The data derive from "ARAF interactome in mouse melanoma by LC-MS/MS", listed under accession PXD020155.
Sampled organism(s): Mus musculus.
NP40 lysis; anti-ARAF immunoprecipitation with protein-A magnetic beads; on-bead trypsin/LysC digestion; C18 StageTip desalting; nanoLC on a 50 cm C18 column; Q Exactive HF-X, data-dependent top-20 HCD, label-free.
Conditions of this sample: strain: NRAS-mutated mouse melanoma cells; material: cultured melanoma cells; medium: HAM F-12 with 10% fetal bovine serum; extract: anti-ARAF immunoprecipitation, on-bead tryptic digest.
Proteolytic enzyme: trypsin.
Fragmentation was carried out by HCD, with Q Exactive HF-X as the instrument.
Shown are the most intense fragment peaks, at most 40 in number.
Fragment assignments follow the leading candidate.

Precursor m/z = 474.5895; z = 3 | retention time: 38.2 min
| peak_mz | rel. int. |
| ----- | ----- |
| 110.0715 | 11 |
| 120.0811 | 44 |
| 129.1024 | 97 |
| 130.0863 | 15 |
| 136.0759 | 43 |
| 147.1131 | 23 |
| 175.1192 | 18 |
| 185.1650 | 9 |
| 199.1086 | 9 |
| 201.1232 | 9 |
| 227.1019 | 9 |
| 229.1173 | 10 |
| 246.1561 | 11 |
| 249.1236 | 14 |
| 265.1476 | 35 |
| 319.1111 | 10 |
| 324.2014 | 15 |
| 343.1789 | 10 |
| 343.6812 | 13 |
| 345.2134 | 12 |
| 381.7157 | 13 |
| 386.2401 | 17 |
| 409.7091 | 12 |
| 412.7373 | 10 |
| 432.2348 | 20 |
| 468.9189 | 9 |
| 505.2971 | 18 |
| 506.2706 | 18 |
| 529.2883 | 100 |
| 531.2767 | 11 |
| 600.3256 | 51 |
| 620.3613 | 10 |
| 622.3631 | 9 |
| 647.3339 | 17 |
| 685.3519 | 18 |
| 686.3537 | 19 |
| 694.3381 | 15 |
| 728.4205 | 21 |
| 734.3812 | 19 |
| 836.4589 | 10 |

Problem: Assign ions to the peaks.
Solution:
- y1, 175.1192
- y2, 246.1561
- y3, 432.2348
- y4, 529.2883
- y4^2+, 265.1476
- y5, 600.3256
- y6, 728.4205
- y11^2+, 647.3339
- b5, 531.2767
- b6, 694.3381
- b2-17, 227.1019
- parent-17^3+, 468.9189
- internal SL, 201.1232
- Y immonium, 136.0759

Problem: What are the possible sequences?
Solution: KDSSLYKAPWAR
Match probability: 99%
Other possibilities: none
Looks chimeric with: VRYSLDPENPTK, charge 3, m/z 473.58; its peaks: y1 147.1131, y3 345.2134, b4 506.2706, y6 685.3519, b6 734.3812